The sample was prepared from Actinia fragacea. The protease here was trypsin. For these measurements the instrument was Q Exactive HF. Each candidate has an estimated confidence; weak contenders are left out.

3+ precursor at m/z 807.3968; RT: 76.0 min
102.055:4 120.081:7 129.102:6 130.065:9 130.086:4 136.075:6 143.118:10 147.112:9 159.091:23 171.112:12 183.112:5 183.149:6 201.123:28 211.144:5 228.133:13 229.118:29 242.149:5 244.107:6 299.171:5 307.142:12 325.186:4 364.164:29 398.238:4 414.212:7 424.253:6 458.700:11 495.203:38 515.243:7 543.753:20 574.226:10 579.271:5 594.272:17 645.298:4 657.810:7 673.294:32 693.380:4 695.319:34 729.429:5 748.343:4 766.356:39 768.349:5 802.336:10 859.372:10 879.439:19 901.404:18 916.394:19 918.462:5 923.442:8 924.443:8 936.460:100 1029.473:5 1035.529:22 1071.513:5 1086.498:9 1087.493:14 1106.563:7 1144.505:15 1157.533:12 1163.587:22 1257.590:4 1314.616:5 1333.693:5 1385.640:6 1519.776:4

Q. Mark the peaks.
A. y1 +K (147.112), y2 +C[+57.0215] (307.142), y3 +G (364.164), y4 +M (495.203), y5 +V (594.272), y6 +T (695.319), y7 +A (766.356), y8 +L (879.439), y9 +G (936.460), y10 +V (1035.529), y11 +A (1106.563), y12 +G (1163.587), y14 +GL (1333.693), y15 +W (1519.776), b2 +VE (229.118), b8 (802.336), b9 +V (901.404), b10 +W (1087.493), b11 +G (1144.505), b12 +L (1257.590), b13 +G (1314.616), b14 +A (1385.640), y1-H2O (129.102), y1-NH3 (130.086), y7-H2O (748.343), a2 (201.123), int. AV-CO (143.118), int. AV (171.112), int. GLG (228.133), int. LGA (242.149), int. WG (244.107), int. GLGA (299.171), int. AVWG (414.212), int. PGSTC[+57.0215]A (574.226), imm(E) (102.055), imm(W) (159.091)

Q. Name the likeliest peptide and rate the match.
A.
1. VEPGSTC[+57.0215]AVWGLGAVGLATVMGC[+57.0215]K [high]

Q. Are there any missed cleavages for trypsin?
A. Zero.